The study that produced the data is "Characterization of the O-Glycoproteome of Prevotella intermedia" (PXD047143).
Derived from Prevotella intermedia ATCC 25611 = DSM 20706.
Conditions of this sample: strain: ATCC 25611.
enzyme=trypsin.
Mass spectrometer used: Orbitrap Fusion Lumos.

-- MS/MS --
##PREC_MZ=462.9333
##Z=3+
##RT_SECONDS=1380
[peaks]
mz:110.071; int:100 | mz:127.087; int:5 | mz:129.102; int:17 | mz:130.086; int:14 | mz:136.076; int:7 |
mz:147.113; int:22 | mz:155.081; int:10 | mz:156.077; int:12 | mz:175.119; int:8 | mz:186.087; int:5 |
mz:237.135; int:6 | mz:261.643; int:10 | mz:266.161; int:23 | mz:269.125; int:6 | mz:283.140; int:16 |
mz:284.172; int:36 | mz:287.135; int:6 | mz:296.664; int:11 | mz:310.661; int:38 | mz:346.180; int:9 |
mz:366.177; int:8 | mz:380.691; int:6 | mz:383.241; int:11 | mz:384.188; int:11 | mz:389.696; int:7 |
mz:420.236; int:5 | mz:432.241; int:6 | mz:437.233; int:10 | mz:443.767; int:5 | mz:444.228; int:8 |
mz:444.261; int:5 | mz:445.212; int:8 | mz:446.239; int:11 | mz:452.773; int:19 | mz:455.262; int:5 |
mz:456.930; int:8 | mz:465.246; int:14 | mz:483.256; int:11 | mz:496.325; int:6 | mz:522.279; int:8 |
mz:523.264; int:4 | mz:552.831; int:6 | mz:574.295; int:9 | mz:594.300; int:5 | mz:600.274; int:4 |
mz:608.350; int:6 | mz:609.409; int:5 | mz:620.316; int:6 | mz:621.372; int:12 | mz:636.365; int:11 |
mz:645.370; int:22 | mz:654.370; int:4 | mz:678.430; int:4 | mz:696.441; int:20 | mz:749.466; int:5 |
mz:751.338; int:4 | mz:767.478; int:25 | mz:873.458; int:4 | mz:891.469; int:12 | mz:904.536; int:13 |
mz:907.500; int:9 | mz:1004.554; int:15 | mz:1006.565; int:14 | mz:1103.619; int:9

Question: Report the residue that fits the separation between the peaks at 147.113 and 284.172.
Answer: Difference 137.059, in line with histidine (H) (residue mass 137.059).

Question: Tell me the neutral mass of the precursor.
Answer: Result 1385.778 Da; calc: (m/z − 1.00728) × 3.

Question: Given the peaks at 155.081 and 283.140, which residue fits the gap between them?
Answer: Between the peaks lies a gap of 128.059, matching glutamine (Q), for which the residue mass is 128.059.

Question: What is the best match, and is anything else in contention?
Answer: {"PGQTVHASLLVHK": "99%"}

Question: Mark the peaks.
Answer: y1 = 147.11, y2 = 284.17, y3 = 383.24, y4 = 496.33, y5 = 609.41, y6 = 696.44, y7 = 767.48, y8 = 904.54, y8^2+ = 452.77, y10^2+ = 552.83, y12^2+ = 645.37, b2 = 155.08, b3 = 283.14, b4 = 384.19, b5 = 483.26, b6 = 620.32, b6^2+ = 310.66, b7^2+ = 346.18, b8^2+ = 389.70, b9 = 891.47, b9^2+ = 446.24, b10 = 1004.55, b11 = 1103.62, y1-18 = 129.10, y1-17 = 130.09, y2-18 = 266.16, y6-18 = 678.43, y7-18 = 749.47, y8-18^2+ = 443.77, y8-17^2+ = 444.26, y11-17^2+ = 608.35, y12-18^2+ = 636.37, b4-18 = 366.18, b5-18 = 465.25, b8-18^2+ = 380.69, b9-18 = 873.46, b9-18^2+ = 437.23, a2 = 127.09, a5 = 455.26, precursor-18^3+ = 456.93, int. GQ = 186.09, int. VH = 237.14, int. GQT-18 = 269.13, int. GQT = 287.14, imm. H = 110.07